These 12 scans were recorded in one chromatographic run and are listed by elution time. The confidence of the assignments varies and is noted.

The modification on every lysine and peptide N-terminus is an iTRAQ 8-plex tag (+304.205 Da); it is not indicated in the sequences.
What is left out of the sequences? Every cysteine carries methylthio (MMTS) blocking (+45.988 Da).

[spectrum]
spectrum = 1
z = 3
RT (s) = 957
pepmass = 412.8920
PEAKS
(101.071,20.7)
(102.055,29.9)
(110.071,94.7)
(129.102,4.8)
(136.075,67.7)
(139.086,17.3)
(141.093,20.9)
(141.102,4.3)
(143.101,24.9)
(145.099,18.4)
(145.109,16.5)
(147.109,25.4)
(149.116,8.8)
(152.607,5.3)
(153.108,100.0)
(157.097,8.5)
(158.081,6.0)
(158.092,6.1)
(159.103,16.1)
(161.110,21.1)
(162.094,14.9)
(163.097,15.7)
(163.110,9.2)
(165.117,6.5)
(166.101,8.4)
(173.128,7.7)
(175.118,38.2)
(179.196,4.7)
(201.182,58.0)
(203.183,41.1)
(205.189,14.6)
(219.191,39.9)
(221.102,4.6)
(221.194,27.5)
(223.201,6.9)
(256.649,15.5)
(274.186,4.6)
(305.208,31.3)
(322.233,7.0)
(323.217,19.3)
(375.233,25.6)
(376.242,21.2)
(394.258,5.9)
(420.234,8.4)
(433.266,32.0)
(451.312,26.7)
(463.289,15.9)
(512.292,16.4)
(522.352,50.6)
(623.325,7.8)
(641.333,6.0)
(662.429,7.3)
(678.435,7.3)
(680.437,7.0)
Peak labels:
| m/z | ion |
|---|---|
| 110.071 | imm(H) |
| 136.075 | imm(Y) |
| 175.118 | y(1) |
| 433.266 | b(1) |
| 102.055 | imm(E) |
| 375.233 | y(3) |
| 101.071 | imm(Q) |
| 512.292 | y(4) |
| 256.649 | y(4)²⁺ |
| 623.325 | y(5)-H2O |
| 158.092 | y(1)-NH3 |
| 641.333 | y(5) |
| 274.186 | y(2) |
Best hit: QYEHTVR
Conf.: 0.95
Runners-up: none close
Intensity explained: 32%
Backbone bonds with an ion: 6 of 6
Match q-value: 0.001
Order taken from the database: none

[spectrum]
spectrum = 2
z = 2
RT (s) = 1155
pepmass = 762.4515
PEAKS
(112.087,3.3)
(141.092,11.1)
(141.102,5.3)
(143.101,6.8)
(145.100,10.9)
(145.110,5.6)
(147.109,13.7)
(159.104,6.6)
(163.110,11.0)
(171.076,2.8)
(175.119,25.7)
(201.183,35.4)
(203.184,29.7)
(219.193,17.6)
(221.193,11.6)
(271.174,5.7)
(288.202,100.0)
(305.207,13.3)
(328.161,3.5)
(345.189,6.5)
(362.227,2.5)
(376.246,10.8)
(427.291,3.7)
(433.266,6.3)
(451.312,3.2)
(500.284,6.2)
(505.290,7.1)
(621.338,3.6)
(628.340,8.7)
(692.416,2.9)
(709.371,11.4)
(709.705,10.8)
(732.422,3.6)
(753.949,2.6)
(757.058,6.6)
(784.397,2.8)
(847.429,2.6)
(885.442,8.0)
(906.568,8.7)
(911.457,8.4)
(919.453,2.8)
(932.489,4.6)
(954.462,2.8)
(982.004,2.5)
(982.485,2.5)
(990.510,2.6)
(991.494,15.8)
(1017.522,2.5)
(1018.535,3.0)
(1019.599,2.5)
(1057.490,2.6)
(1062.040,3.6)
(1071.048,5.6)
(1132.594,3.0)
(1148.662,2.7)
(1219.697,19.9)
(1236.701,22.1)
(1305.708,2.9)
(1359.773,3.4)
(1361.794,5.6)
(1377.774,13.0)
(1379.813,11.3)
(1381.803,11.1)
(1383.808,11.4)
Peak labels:
| m/z | ion |
|---|---|
| 288.202 | y(2) |
| 175.119 | y(1) |
| 1236.701 | b(6) |
| 1219.697 | b(6)-NH3 |
| 376.246 | b(1) |
| 505.290 | b(2) |
| 500.284 | y(4) |
| 271.174 | y(2)-NH3 |
| 732.422 | int SKPD |
| 112.087 | imm(R-NH3) |
| 1148.662 | y(7) |
| 753.949 | prec-NH3²⁺ |
| 1019.599 | y(6) |
Best hit: AESKPDLR
Conf.: 0.45
Runners-up: none close

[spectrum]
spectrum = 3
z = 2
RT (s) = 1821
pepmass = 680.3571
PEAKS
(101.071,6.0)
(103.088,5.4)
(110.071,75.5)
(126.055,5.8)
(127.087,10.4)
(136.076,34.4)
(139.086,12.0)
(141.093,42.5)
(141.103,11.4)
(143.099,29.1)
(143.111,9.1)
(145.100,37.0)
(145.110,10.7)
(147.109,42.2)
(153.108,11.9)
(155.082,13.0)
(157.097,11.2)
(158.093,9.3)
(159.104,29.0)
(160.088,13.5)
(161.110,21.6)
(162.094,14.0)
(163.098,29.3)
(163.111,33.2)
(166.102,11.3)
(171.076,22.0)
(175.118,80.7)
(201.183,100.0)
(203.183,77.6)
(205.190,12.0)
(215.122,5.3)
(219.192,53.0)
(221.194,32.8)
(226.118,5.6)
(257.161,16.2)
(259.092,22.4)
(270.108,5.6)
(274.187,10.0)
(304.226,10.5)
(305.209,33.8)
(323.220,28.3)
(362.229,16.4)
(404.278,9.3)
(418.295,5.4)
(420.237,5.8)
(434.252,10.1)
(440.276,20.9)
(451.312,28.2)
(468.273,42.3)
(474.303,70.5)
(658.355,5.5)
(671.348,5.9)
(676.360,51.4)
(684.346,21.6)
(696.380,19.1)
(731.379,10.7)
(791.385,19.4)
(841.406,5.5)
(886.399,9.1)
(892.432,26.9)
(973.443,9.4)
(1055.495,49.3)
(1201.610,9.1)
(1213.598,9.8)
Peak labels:
| m/z | ion |
|---|---|
| 175.118 | y(1) |
| 474.303 | y(4) |
| 676.360 | y(6) |
| 468.273 | b(1) |
| 136.076 | imm(Y) |
| 305.209 | tag ion |
| 892.432 | y(8) |
| 684.346 | b(3) |
| 440.276 | a(1) |
| 791.385 | y(7) |
| 257.161 | y(2)-NH3 |
| 274.187 | y(2) |
| 973.443 | b(6) |
| 158.093 | y(1)-NH3 |
| 886.399 | b(5) |
| 671.348 | prec-H2O²⁺ |
| 658.355 | y(6)-H2O |
Best hit: YTDSDSLVR
Conf.: 0.95
Runners-up: none close
Intensity explained: 31%
Backbone bonds with an ion: 7 of 8
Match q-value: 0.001
Order taken from the database: S4-D5

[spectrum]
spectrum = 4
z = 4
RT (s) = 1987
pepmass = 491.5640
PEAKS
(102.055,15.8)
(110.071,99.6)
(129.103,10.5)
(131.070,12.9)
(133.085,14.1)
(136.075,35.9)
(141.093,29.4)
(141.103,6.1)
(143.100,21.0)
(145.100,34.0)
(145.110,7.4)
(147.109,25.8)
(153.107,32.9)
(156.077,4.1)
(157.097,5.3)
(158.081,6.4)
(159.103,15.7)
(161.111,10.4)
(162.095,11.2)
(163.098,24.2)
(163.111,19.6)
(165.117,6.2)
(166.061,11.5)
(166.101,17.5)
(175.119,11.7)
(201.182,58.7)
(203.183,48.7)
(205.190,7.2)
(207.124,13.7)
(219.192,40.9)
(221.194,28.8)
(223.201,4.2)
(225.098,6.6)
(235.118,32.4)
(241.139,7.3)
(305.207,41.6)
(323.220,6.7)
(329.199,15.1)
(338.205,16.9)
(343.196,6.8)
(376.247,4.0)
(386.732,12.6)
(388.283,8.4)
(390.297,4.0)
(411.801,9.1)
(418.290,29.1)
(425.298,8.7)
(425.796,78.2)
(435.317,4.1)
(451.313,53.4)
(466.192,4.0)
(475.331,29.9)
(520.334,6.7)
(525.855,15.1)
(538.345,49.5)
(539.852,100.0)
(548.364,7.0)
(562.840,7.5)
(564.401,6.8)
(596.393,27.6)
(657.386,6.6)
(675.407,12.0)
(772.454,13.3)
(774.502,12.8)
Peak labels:
| m/z | ion |
|---|---|
| 539.852 | b(4)²⁺ |
| 110.071 | imm(H) |
| 425.796 | b(2)²⁺ |
| 451.313 | y(1) |
| 538.345 | y(2) |
| 305.207 | tag ion |
| 235.118 | int PH |
| 475.331 | b(3)²⁺ |
| 418.290 | b(1) |
| 596.393 | b(5)²⁺ |
| 338.205 | y(3)²⁺ |
| 102.055 | imm(E) |
| 329.199 | y(3)-H2O²⁺ |
| 207.124 | int PH-CO |
| 772.454 | y(4) |
| 386.732 | y(4)²⁺ |
| 675.407 | y(3) |
| 520.334 | y(2)-H2O |
| 225.098 | int HS |
| 657.386 | y(3)-H2O |
| 390.297 | a(1) |
Best hit: LKVEIPHSK
Conf.: 0.99
Runners-up: none close
Intensity explained: 50%
Backbone bonds with an ion: 8 of 8
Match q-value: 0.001
Order taken from the database: none

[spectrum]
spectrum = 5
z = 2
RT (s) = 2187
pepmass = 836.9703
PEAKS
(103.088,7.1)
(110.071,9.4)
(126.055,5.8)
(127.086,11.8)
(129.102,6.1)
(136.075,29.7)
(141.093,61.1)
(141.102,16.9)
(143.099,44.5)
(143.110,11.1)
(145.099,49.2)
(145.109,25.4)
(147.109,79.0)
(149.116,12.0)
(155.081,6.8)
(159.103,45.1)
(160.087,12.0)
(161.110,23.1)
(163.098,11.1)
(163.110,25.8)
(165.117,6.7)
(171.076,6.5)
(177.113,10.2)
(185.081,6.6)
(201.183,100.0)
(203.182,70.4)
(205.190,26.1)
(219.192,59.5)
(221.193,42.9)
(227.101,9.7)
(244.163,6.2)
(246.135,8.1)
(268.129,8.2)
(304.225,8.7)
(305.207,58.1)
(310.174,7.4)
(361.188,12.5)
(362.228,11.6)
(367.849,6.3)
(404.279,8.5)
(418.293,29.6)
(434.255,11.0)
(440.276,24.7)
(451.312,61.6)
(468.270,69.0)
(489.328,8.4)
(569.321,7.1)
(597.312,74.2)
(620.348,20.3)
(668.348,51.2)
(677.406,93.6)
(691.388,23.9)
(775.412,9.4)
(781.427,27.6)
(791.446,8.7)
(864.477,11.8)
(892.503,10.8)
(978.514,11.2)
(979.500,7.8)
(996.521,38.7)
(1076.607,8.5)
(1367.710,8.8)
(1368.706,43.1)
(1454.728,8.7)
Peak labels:
| m/z | ion |
|---|---|
| 677.406 | y(3) |
| 597.312 | b(2) |
| 468.270 | b(1) |
| 451.312 | y(1) |
| 305.207 | tag ion |
| 668.348 | b(3) |
| 996.521 | b(6) |
| 136.075 | imm(Y) |
| 781.427 | b(4) |
| 440.276 | a(1) |
| 978.514 | b(6)-H2O |
| 791.446 | y(4) |
| 1076.607 | y(7) |
| 979.500 | b(6)-NH3 |
| 569.321 | a(2) |
Best hit: YEALTNPEK
Conf.: 0.95
Runners-up: none close
Intensity explained: 35%
Backbone bonds with an ion: 7 of 8
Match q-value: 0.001
Order taken from the database: P7-E8

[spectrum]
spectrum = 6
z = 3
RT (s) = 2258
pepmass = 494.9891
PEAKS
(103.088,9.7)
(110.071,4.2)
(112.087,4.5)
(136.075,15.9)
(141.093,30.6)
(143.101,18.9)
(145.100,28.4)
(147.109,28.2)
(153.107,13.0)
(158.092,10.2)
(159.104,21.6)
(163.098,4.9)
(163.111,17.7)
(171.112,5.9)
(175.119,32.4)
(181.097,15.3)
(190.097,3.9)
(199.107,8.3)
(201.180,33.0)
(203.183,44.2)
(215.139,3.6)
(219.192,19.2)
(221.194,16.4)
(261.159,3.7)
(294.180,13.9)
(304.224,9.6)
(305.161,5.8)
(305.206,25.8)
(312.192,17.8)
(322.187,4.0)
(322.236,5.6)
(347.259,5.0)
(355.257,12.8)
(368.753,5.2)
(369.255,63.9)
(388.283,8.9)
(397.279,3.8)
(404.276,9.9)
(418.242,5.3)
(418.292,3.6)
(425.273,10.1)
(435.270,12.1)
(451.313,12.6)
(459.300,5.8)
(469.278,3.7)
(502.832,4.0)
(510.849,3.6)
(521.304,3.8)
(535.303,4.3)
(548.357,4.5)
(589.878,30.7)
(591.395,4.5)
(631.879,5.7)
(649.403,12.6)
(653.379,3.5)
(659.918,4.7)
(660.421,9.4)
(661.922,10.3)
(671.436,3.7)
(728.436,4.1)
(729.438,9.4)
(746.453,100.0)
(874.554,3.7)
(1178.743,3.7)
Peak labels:
| m/z | ion |
|---|---|
| 746.453 | y(6) |
| 369.255 | b(1)²⁺ |
| 175.119 | y(1) |
| 312.192 | int PTL |
| 294.180 | int PTL-H2O |
| 649.403 | y(5) |
| 435.270 | y(3) |
| 158.092 | y(1)-NH3 |
| 425.273 | int PTLL |
| 729.438 | y(6)-NH3 |
| 305.161 | y(2)-NH3 |
| 459.300 | b(3)-H2O²⁺ |
| 418.242 | y(3)-NH3 |
| 112.087 | imm(R-NH3) |
| 548.357 | y(4) |
| 728.436 | y(6)-H2O |
| 322.187 | y(2) |
Best hit: KPTLLFR
Conf.: 0.98
Runners-up: none close
Intensity explained: 37%
Backbone bonds with an ion: 6 of 6
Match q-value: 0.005
Order taken from the database: none

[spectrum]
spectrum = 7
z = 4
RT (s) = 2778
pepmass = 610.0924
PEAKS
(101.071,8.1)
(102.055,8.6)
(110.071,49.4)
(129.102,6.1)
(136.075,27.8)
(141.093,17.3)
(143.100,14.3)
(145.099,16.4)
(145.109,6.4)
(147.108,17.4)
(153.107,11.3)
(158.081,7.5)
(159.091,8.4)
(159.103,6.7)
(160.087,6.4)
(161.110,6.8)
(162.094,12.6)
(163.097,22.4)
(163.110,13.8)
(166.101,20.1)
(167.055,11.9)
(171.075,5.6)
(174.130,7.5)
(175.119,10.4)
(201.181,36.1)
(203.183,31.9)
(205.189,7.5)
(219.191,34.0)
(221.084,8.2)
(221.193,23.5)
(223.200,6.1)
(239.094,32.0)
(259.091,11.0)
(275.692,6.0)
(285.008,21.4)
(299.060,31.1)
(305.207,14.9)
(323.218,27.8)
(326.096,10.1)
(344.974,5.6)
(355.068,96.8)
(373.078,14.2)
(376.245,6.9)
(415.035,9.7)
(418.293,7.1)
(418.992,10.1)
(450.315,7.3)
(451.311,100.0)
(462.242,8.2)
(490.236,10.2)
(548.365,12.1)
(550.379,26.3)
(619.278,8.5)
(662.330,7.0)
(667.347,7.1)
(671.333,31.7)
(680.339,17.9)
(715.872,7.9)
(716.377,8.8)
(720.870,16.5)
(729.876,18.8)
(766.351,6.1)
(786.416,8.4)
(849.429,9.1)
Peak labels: none made
Best hit: unidentified

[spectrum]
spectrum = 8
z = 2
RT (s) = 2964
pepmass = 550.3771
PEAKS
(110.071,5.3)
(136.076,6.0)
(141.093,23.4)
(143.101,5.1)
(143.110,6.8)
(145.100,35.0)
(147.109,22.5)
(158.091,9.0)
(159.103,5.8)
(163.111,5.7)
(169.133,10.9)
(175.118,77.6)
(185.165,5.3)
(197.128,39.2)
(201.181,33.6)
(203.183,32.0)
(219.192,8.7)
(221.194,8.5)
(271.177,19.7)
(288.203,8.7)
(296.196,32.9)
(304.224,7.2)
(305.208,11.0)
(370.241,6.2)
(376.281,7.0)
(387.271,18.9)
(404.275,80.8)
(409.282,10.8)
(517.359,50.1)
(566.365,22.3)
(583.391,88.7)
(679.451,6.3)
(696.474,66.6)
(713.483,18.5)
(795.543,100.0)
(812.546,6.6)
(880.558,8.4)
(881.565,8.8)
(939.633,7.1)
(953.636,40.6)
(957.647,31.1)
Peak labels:
| m/z | ion |
|---|---|
| 583.391 | y(5) |
| 404.275 | b(1) |
| 175.118 | y(1) |
| 696.474 | y(6) |
| 517.359 | b(2) |
| 197.128 | int PV |
| 296.196 | int PVV |
| 566.365 | y(5)-NH3 |
| 271.177 | y(2)-NH3 |
| 387.271 | y(3) |
| 713.483 | b(4) |
| 169.133 | int PV-CO |
| 409.282 | int IPVV |
| 158.091 | y(1)-NH3 |
| 288.203 | y(2) |
| 376.281 | a(1) |
| 812.546 | b(5) |
| 679.451 | y(6)-NH3 |
| 370.241 | y(3)-NH3 |
Best hit: VIPVVLR
Conf.: 0.80
Runners-up: none close

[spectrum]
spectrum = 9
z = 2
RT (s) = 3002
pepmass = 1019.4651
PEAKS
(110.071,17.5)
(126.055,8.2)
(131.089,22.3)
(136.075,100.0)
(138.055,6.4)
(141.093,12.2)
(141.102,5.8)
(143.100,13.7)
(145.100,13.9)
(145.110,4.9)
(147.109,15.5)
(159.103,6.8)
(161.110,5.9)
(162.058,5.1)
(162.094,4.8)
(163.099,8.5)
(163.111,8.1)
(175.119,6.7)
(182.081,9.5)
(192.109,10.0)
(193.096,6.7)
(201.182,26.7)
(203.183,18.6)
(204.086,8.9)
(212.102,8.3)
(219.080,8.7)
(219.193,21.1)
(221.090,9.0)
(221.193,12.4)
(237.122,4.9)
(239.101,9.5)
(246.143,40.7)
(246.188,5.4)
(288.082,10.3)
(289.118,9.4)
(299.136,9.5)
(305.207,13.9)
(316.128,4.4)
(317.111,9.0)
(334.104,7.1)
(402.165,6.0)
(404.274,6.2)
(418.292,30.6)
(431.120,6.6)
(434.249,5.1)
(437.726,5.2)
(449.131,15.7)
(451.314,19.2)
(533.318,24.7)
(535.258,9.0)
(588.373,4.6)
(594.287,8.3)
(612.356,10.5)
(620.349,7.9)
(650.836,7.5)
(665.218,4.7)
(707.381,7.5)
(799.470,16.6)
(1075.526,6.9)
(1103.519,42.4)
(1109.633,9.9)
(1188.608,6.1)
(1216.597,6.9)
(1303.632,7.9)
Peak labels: none made
Best hit: no confident match

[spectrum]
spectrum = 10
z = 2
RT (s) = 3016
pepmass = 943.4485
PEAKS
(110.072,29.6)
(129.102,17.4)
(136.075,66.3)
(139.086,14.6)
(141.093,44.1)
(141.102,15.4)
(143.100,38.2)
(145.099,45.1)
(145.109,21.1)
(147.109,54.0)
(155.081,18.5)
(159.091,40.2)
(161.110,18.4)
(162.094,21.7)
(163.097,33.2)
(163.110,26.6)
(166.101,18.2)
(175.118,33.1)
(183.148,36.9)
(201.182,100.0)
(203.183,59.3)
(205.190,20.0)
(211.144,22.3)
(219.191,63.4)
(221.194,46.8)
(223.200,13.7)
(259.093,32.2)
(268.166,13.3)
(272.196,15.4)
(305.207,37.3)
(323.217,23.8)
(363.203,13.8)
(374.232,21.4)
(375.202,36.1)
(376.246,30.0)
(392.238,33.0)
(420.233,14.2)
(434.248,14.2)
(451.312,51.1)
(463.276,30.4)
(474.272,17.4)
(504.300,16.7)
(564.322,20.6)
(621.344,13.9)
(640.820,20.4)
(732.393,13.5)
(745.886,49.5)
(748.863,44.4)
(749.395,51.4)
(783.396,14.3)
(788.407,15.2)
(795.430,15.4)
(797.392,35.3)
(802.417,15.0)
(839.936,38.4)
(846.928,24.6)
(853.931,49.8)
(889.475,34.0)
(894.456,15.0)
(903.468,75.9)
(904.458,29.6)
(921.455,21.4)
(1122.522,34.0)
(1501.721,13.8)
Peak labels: none made
Best hit: not identified

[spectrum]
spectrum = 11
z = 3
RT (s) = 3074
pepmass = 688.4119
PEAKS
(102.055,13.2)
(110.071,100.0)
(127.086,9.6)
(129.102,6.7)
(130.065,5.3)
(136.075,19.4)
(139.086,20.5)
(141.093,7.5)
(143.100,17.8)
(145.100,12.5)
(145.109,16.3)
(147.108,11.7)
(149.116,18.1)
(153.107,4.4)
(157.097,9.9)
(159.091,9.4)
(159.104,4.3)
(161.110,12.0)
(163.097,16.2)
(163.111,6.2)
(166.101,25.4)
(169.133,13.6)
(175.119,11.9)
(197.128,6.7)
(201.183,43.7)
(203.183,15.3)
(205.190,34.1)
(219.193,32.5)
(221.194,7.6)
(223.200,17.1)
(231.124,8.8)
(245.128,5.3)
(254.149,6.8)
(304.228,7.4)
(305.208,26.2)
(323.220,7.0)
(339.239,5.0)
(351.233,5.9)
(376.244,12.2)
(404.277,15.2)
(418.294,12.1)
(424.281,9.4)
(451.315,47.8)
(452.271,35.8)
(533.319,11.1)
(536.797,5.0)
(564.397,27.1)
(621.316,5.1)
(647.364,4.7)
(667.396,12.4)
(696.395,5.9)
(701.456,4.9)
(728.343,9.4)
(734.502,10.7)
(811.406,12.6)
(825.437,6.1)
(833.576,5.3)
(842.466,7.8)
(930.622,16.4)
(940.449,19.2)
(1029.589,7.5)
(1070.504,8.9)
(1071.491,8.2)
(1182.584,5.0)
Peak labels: none made
Best hit: no reliable match

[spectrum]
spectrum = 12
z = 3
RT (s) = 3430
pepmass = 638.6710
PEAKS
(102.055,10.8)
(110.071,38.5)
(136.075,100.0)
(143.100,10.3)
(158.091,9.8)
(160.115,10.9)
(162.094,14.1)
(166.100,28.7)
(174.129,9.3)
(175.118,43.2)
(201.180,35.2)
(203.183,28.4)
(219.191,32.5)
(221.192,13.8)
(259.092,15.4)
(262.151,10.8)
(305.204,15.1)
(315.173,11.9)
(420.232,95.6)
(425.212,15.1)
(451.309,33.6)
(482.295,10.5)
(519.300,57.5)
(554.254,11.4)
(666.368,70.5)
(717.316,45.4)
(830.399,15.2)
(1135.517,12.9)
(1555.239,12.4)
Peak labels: none made
Best hit: unassigned

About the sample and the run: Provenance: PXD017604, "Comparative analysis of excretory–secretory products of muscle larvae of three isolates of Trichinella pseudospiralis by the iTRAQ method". This sample is of Trichinella pseudospiralis origin. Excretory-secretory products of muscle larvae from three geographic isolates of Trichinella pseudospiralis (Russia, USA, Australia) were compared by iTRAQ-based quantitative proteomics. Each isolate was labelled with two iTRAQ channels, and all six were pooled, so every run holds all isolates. Experimental condition: material: excretory-secretory products of muscle larvae; time: muscle larva stage; isolates mixed: USA, Australia, Russia (2 channels each). The enzyme used for digestion was trypsin. Acquisition instrument: Q Exactive.